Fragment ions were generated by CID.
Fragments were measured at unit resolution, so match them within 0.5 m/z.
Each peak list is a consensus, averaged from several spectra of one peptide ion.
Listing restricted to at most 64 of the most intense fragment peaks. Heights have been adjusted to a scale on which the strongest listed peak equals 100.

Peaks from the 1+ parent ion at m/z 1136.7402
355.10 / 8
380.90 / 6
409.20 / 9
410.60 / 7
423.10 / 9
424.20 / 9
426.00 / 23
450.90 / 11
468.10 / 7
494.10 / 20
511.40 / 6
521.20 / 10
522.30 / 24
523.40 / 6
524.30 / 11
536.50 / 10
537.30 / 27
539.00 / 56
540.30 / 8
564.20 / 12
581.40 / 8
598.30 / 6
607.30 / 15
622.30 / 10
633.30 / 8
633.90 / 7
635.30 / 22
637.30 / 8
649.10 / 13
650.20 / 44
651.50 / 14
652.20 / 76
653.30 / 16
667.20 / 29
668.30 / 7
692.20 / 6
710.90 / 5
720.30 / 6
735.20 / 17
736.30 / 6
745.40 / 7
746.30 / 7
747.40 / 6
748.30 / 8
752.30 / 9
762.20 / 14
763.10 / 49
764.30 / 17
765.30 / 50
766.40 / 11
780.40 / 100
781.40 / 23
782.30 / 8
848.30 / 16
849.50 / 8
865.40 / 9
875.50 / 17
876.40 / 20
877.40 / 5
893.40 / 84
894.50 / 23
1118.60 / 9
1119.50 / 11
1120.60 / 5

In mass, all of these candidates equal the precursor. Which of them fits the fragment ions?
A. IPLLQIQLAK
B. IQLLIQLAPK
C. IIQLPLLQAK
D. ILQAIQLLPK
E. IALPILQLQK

Answer: D (ILQAIQLLPK). Per candidate, the matched b and y ions number 0 for A, 5 for B, 3 for C, 8 for D and 0 for E.

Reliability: almost certain, 99%
Peaks accounted for:
355.10 b3
426.00 b4
539.00 b5
667.20 b6
780.40 b7
893.40 b8
765.30 y7-NH3
521.20 b5-H2O
649.10 b6-H2O
650.20 b6-NH3
762.20 b7-H2O
875.50 b8-H2O
752.30 a7
865.40 a8
1118.60 p-H2O
1119.50 p-NH3
668.30 b6 13C
766.40 y7-NH3 13C
781.40 b7 13C
894.50 b8 13C